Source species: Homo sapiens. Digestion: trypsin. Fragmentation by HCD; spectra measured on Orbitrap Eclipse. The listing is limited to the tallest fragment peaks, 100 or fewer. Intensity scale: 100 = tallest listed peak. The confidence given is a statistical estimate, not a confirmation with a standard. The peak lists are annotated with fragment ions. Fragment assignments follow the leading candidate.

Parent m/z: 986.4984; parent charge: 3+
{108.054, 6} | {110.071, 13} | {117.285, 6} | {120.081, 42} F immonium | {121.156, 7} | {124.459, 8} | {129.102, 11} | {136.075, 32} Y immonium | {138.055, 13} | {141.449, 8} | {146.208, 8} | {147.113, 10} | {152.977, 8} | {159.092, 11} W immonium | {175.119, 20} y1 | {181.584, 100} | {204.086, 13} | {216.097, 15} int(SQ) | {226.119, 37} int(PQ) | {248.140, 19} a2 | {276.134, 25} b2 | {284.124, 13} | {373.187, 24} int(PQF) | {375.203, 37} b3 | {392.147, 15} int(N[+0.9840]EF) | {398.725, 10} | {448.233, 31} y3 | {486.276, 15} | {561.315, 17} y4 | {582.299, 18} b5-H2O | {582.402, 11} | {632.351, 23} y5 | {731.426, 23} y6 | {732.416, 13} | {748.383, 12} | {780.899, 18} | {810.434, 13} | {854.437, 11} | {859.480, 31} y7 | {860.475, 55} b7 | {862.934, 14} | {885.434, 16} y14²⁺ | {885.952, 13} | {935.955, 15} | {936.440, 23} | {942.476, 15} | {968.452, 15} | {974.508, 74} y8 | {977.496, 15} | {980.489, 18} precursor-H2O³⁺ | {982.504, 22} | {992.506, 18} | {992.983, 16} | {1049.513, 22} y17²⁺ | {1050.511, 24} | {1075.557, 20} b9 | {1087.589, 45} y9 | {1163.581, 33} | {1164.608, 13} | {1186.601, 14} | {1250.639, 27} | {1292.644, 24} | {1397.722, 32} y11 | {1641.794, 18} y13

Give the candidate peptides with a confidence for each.
QFVPQFISQLQN[+0.9840]EFYLDQVALSWR
Posterior probability: 0.95

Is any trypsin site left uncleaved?
No missed sites.

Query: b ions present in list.
b2, b3, b7 and b9.

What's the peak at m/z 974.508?
Assignment for m/z 974.508: y8, i.e. the last 8 residues (DQVALSWR), charge 1+.